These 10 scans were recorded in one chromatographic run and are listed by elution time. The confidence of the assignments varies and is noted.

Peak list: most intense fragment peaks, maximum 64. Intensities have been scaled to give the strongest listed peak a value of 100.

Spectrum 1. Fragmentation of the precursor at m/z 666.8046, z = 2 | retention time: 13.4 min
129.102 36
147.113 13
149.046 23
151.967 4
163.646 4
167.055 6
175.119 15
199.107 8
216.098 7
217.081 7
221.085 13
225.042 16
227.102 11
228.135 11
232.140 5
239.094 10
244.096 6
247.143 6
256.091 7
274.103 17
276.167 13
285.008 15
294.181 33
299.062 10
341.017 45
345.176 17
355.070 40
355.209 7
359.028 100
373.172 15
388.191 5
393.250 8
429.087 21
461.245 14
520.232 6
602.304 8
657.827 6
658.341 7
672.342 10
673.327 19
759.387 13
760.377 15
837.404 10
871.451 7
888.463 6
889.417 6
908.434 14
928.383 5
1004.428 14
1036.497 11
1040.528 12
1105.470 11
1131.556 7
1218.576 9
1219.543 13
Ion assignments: y1 175.12; y4 461.25; y6 673.33; y8 889.42; y9 1004.43; y10 1105.47; y11 1219.54; b2 228.14
Top hit: INTDESPN(+0.98)TANR
Conf.: 80%
Competing matches: INTDESPNTAN(+0.98)R, 5%; other, 15%
The site of the modification is ambiguous.
Measured neutral mass: 1331.595 Da

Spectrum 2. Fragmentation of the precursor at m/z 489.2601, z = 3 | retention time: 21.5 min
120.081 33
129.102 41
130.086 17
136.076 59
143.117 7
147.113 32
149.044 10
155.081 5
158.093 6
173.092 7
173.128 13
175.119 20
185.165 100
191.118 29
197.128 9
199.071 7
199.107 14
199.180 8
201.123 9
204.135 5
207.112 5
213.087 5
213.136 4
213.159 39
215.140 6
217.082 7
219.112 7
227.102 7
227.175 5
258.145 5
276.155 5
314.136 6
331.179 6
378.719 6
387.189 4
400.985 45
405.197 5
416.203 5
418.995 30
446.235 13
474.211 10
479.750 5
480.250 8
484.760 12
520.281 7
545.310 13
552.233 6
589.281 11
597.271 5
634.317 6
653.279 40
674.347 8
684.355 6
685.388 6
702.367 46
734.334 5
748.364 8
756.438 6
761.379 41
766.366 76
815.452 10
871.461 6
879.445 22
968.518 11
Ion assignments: y1 147.11; y6 685.39; y7 756.44; y7^2 378.72; y8 871.46; y9 968.52; y9^2 484.76; y10^2 520.28; b2 227.10; b3 314.14; y1-18 129.10; y1-17 130.09; b5-18 480.25; a2 199.11
Top hit: PESIAPDAPRPTSK
Conf.: 90%
Modified residues: none
Elemental formula: C63H104N18O22
Cleavages seen: 8 of 13
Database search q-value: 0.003
Measured neutral mass: 1464.758 Da
Residues whose order the peaks leave open: P1-E2, P9-S13

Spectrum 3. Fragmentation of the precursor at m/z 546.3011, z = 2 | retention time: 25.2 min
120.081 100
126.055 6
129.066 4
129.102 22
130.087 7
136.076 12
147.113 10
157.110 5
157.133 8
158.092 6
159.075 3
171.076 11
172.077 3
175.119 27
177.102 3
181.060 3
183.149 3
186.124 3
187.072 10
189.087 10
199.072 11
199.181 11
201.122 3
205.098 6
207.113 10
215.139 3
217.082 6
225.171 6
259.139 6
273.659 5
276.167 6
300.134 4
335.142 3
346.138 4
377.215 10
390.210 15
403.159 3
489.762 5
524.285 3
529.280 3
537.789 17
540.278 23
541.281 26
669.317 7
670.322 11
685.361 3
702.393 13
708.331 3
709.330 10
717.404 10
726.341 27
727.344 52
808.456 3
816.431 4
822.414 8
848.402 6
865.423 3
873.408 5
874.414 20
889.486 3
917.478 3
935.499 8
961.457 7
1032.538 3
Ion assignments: y1 175.12; y2 276.17; y3 390.21; y6 709.33; y7 822.41; y8 935.50; b6 702.39; b7 816.43; b8 917.48; y1-18 157.11; y1-17 158.09; y2-17 259.14; b6-17 685.36; a8 889.49; prec-17^2 537.79; F immonium 120.08
Top hit: RIIGFDNTR
Conf.: 99%
Modified residues: none
Elemental formula: C47H78N16O14
Cleavages seen: 6 of 8
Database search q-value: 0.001
Measured neutral mass: 1090.588 Da
Residues whose order the peaks leave open: G4-D6

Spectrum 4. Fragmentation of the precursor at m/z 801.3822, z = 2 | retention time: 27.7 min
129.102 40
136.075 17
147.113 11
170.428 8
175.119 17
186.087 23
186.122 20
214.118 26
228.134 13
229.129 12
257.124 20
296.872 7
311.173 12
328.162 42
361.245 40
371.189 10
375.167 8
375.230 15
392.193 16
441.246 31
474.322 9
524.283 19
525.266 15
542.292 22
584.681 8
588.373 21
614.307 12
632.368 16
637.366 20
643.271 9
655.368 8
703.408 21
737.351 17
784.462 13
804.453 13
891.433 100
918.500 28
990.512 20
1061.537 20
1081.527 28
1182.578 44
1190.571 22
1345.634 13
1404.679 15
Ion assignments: y1 175.12; y3 375.23; y6 632.37; y7 703.41; y8 804.45; y9 918.50; y10 1081.53; y11 1182.58; y12 1345.63; y14^2 737.35; b3 186.09; b4 257.12; a4 229.13; Y immonium 136.08
Top hit: AGGAYTM(+31.99)NTASAVTVR
Conf.: 90%
Modified residues: dioxidation on M7
Elemental formula: C65H108N20O25S
Cleavages seen: 11 of 15
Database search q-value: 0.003
Measured neutral mass: 1600.750 Da
Residues whose order the peaks leave open: A1-G2, S11-V13, T14-V15

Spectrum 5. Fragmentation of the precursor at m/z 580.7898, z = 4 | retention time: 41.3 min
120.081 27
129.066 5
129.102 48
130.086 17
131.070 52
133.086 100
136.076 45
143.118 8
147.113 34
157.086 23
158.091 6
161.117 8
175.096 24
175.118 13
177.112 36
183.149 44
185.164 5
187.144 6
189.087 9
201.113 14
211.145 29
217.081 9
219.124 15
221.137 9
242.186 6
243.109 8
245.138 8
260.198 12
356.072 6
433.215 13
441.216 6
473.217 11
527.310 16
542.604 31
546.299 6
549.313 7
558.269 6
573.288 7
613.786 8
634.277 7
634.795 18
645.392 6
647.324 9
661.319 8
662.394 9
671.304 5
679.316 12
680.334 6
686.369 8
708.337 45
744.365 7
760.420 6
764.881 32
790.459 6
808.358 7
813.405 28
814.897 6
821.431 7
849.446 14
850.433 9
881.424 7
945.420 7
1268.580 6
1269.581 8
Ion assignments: y1 175.12; y4 433.22; y5 546.30; y6 661.32; y7 808.36; y8 945.42; y8^2 473.22; y10^2 558.27; y12^2 679.32; b2 217.08; b5 573.29; b6 686.37; y1-17 158.09; y7-64 744.37; y8-64 881.42; y8-64^2 441.22; y11-17^2 613.79; a2 189.09; Y immonium 136.08
Top hit: SELKDLYINQAVHM(+15.99)DISGNR with an M+1 precursor
Conf.: 98%
Modified residues: oxidation on M14
Elemental formula: C98H159N29O34S
Cleavages seen: 11 of 19
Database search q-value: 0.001
Measured neutral mass: 2319.130 Da (M+1 peak)
Residues whose order the peaks leave open: S1-E2, L3-D5, Y7-I8, N9-Q10, A11-V12, S17-N19

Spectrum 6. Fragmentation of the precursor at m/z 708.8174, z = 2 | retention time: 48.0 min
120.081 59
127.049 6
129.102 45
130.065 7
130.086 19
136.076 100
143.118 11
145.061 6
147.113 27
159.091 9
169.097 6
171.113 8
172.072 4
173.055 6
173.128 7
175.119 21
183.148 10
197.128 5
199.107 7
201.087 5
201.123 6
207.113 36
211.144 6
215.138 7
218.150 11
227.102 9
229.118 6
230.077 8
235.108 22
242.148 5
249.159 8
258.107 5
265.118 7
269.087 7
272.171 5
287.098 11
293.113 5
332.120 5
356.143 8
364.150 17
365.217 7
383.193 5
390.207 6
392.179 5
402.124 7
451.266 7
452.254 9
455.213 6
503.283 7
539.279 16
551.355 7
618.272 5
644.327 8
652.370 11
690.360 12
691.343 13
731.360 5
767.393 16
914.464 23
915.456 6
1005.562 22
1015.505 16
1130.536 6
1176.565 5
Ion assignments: y1 147.11; y2 218.15; y3 365.22; y4 452.25; y5 539.28; y6 652.37; y7 767.39; y8 914.46; y9 1015.51; y10 1130.54; b2 173.06; b3 287.10; b4 402.12; y1-18 129.10; y1-17 130.09; y2-17 201.12; b3-18 269.09; a2 145.06; internal-DTF 364.15; F immonium 120.08
Top hit: N(+0.98)GNDTFDISSFAK
Conf.: 90%
Competing matches: NGN(+0.98)DTFDISSFAK, 5%
The site of the modification is ambiguous.
Modified residues: deamidation on N1
Elemental formula: C61H89N15O24
Cleavages seen: 11 of 12
Measured neutral mass: 1415.620 Da
Residues whose order the peaks leave open: N1-G2

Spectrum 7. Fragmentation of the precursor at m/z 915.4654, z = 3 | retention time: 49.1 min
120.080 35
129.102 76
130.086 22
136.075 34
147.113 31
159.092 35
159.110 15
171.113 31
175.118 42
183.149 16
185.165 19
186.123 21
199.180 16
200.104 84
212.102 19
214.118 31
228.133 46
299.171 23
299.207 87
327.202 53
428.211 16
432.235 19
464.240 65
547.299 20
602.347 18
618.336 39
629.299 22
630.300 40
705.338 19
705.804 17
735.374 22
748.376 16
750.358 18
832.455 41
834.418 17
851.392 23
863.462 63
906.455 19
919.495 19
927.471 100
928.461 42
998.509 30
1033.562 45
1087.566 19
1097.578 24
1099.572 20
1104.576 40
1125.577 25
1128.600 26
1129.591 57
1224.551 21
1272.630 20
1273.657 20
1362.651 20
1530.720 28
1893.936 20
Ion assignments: y1 147.11; y4 547.30; y5 618.34; y8 927.47; y8^2 464.24; y9 998.51; y10 1097.58; y17^2 928.46; b2 171.11; b3 228.13; b4 327.20; y1-18 129.10; y1-17 130.09; y3-18 432.24; b12-17 1272.63; b15-18 1530.72; a4 299.21; internal-GGV 214.12; Y immonium 136.08; W immonium 159.09
Top hit: IGGVIGYDNTLWN(+0.98)GSVVAPPDAPM(+15.99)RK
Conf.: 50%
Competing matches: IGGVIGYDNTLWNGSVVAPPDAPM(+15.99)RK with an M+1 precursor, 35%; IGGVIGYDN(+0.98)TLWNGSVVAPPDAPM(+15.99)RK, 5%
The extra dalton could be deamidation or an isotope peak.
Measured neutral mass: 2743.374 Da

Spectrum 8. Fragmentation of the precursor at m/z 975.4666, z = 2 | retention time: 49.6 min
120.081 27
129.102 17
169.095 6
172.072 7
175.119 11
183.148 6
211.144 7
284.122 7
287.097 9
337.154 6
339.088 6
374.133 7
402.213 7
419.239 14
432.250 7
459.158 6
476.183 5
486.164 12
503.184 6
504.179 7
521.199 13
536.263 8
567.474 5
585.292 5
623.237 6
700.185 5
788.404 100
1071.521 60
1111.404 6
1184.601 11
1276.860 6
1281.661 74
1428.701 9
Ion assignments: y1 175.12; y3 419.24; y7 788.40; y10 1071.52; y10^2 536.26; y11 1184.60; y12 1281.66; b5 521.20; y3-17 402.21; b5-18 503.18; internal-PA 169.10; internal-NG 172.07; internal-PL-28 183.15; internal-PL 211.14; internal-PAD 284.12; internal-NGD 287.10; internal-SNGD 374.13; F immonium 120.08
Top hit: FSNGDFPLPADPNSAPFR with an M+1 precursor
Conf.: 90%
Modified residues: none
Elemental formula: C89H125N23O27
Cleavages seen: 7 of 17
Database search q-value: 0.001
Measured neutral mass: 1948.919 Da (M+1 peak)
Residues whose order the peaks leave open: F1-D5, P9-D11, P12-A15, P16-F17

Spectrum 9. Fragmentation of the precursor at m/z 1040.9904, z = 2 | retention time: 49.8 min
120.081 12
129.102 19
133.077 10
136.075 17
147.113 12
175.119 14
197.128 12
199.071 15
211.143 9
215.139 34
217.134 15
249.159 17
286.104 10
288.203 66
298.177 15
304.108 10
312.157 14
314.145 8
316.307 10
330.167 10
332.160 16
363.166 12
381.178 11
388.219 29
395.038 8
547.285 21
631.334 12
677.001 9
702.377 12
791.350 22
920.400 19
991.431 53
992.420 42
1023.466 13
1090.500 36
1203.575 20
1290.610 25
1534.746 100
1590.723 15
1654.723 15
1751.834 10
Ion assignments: y1 175.12; y2 288.20; y5 547.29; y7 791.35; y8 920.40; y9 991.43; y10 1090.50; y11 1203.58; y12 1290.61; y14 1534.75; b3 330.17; b3-18 312.16; a2 215.14; internal-PFS 332.16; F immonium 120.08
Top hit: ELSSEPFSLVAEEDSGDLR with an M+1 precursor
Conf.: 99%
Modified residues: none
Elemental formula: C88H138N22O36
Cleavages seen: 11 of 18
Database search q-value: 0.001
Measured neutral mass: 2079.966 Da (M+1 peak)
Residues whose order the peaks leave open: E1-S3, S4-E5, P6-F7, E13-D14, S15-D17

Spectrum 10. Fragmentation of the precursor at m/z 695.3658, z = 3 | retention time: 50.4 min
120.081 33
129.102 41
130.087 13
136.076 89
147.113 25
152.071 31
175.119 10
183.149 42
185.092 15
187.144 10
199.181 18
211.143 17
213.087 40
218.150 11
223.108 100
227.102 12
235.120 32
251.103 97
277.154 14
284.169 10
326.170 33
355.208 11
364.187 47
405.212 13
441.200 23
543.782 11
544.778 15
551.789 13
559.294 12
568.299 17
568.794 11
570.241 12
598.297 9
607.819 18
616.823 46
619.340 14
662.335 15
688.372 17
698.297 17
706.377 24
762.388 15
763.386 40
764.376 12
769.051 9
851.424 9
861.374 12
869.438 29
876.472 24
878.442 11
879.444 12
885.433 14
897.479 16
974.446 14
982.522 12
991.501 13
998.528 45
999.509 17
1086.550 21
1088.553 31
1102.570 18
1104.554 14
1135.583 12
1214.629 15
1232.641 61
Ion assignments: y1 147.11; y2 218.15; y10 1102.57; y10^2 551.79; b3 405.21; b5 619.34; b6 706.38; b7 869.44; b8 982.52; b11^2 662.34; b13^2 763.39; y1-18 129.10; y1-17 130.09; b6-18 688.37; b7-18 851.42; internal-LSY 364.19; F immonium 120.08; Y immonium 136.08
Top hit: KFETLSYLP(+15.99)DLSDVELAK
Conf.: 70%
Competing matches: other, 30%
Measured neutral mass: 2083.076 Da

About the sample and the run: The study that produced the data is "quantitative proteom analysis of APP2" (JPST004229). The sample was prepared from Arabidopsis thaliana. The protease here was trypsin. Instrument and fragmentation method: Orbitrap Exploris 480, HCD.